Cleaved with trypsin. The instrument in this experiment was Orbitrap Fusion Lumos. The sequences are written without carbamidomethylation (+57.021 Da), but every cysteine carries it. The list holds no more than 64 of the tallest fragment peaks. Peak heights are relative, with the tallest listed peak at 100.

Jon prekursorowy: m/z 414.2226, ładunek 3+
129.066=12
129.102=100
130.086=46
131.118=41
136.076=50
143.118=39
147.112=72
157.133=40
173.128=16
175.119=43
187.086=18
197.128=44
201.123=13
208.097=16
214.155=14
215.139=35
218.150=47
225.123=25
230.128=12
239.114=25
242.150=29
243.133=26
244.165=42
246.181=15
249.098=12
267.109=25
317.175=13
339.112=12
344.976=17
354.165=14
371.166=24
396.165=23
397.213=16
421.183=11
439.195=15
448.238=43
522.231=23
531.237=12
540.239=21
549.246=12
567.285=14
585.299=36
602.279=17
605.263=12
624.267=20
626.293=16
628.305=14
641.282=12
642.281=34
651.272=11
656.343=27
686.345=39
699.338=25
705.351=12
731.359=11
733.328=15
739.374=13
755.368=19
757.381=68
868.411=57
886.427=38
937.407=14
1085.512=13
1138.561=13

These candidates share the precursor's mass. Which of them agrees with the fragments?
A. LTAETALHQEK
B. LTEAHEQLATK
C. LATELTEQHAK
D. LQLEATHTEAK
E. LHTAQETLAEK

D, i.e. LQLEATHTEAK. In terms of matched b and y ions, the counts are 2 for A, 2 for B, 2 for C, 9 for D and 1 for E.

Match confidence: 99%
Fragment assignments: 147.112 y1, 218.150 y2, 448.238 y4, 585.299 y5, 686.345 y6, 757.381 y7, 886.427 y8, 242.150 b2, 397.213 b7 2+, 129.102 y1-H2O, 130.086 y1-NH3, 201.123 y2-NH3, 567.285 y5-H2O, 739.374 y7-H2O, 868.411 y8-H2O, 225.123 b2-NH3, 214.155 a2, 439.195 internal-EATH